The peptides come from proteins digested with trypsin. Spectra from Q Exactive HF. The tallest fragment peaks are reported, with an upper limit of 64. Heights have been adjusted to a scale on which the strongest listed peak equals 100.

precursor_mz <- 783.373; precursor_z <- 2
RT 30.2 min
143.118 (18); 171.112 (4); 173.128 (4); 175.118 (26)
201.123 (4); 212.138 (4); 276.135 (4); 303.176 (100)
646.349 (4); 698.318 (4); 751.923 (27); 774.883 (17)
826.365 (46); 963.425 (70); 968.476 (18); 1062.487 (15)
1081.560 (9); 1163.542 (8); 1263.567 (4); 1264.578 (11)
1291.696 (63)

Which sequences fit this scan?
* GIMTTVHSYTGDQR [99%]

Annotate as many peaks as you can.
a2 143.118
b2 171.112
int. TV-CO 173.128
y1 175.118
int. TV 201.123
y2 303.176
y12²⁺ 698.318
y7 826.365
y8 963.425
y9 1062.487
y10 1163.542
b12 1263.567
y11 1264.578